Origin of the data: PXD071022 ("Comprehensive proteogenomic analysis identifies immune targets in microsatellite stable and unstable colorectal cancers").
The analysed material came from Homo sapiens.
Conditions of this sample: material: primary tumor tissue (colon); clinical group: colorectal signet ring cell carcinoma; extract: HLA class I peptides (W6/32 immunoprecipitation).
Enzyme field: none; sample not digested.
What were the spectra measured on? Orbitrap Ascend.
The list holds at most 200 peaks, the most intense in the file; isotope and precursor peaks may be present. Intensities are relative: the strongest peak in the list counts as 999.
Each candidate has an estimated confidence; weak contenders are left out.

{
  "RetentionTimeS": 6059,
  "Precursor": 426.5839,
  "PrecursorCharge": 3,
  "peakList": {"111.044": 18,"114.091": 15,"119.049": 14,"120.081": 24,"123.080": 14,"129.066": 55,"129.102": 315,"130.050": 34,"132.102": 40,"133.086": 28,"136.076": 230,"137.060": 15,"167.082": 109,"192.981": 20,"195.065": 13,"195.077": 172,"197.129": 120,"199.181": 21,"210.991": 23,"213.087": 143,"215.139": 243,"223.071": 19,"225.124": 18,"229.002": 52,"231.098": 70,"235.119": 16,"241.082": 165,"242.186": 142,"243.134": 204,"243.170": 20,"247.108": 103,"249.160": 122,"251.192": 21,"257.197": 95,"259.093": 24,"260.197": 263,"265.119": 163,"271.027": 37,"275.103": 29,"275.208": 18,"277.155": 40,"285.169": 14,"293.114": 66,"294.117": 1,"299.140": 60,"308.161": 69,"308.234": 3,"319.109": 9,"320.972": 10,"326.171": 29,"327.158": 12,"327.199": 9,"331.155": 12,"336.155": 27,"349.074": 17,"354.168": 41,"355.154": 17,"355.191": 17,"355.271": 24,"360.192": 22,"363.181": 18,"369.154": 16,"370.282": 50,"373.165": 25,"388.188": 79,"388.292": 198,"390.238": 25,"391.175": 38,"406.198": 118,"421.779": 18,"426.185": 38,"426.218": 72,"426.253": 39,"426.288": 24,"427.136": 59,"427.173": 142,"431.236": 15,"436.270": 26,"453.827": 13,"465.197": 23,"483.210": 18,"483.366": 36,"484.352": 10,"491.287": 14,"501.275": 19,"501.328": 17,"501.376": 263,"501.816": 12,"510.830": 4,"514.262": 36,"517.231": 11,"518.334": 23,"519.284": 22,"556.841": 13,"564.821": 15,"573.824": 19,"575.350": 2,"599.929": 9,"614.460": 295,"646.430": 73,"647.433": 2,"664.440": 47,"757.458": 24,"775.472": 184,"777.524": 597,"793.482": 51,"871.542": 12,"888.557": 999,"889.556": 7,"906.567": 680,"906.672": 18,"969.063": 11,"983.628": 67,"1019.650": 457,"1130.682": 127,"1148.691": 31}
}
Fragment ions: 132.102 is y1; 260.197 is y2; 388.292 is y3; 501.376 is y4; 251.192 is y4^2+; 614.460 is y5; 777.524 is y6; 906.567 is y7; 1019.650 is y8; 1148.691 is y9; 259.093 is b2; 573.824 is b9^2+; 114.091 is y1-H2O; 242.186 is y2-H2O; 243.170 is y2-NH3; 370.282 is y3-H2O; 483.366 is y4-H2O; 484.352 is y4-NH3; 888.557 is y7-H2O; 501.328 is y8-H2O^2+; 501.816 is y8-NH3^2+; 1130.682 is y9-H2O; 241.082 is b2-H2O; 354.168 is b3-H2O; 483.210 is b4-H2O; 564.821 is b9-H2O^2+; 231.098 is a2; 215.139 is internal EI-CO; 225.124 is internal EI-H2O; 243.134 is internal EI; 249.160 is internal YL-CO; 257.197 is internal KK; 265.119 is internal EY-CO; 275.103 is internal EY-H2O; 277.155 is internal YL; 293.114 is internal EY; 355.271 is internal LLK; 388.188 is internal IEY-H2O; 390.238 is internal YLL; 406.198 is internal IEY; 518.334 is internal YLLK; 519.284 is internal IEYL; 136.076 is imm. Y; 294.117 is internal EY isotope; 889.556 is y7-H2O isotope
Best candidate: EEIEYLLKKL
How sure: 99%
Calculated monoisotopic mass: 1276.7279 Da
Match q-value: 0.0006
Protein: Switch-associated protein 70 (SWAP70, Q9UH65)
Observed mass: 1276.730 Da